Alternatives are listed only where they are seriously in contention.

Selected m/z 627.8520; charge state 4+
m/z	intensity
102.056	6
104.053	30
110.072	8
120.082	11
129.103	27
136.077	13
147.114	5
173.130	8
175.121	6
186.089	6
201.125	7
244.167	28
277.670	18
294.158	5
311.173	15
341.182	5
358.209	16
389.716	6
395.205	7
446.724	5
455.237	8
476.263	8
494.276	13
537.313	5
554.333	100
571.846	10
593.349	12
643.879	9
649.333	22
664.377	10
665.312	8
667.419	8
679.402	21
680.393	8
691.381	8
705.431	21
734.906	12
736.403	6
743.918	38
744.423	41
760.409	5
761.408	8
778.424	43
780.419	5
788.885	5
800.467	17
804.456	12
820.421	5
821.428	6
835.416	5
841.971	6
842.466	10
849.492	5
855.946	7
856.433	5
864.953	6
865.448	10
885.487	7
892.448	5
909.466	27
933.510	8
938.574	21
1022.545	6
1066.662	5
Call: VGHTVVANMLEAGYKGTLIPVNPK
Match confidence: 99%
Runners-up: none in contention
Modified residues: none; Error: +8.7 ppm; Matched intensity: 79%; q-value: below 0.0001; Measured neutral mass: 2507.379 Da
Assigned peaks:
554.33: y5
778.42: b8
744.42: y14++ isotope
743.92: y14++
104.05: immonium M
244.17: y2
909.47: b9
129.10: a2
679.40: y13++
938.57: y9
277.67: y5++
800.47: y15++
358.21: y3
311.17: internal PVN
494.28: b5
136.08: immonium Y
593.35: b6
734.91: y14-H2O++
664.38: b7
865.45: b17++ isotope
643.88: y12++
173.13: internal TV-CO
476.26: b5-H2O
455.24: b9++
110.07: immonium H
761.41: b8-NH3
667.42: y6
201.13: internal TV
855.95: b17-H2O++
395.21: b4
389.72: b8++
186.09: internal AN
1022.55: b10
864.95: b17++
102.06: immonium E
341.18: y3-NH3
537.31: y5-NH3
147.11: y1
294.16: b3
760.41: b8-H2O
856.43: b17-NH3++
446.72: b9-NH3++
892.45: b9-NH3
1066.66: y10

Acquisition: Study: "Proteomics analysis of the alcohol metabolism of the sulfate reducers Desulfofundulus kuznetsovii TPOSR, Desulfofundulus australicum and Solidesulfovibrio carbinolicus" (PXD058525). Sample conditions: material: cells; genotype: wild type; treatment: electron donor: methanol; dose: 20 mM; medium: sulfate basal medium with cobalt and vitamin B12; time: mid-exponential phase. The sample was digested using trypsin. The instrument in this experiment was Orbitrap Exploris 480; ions were fragmented by HCD.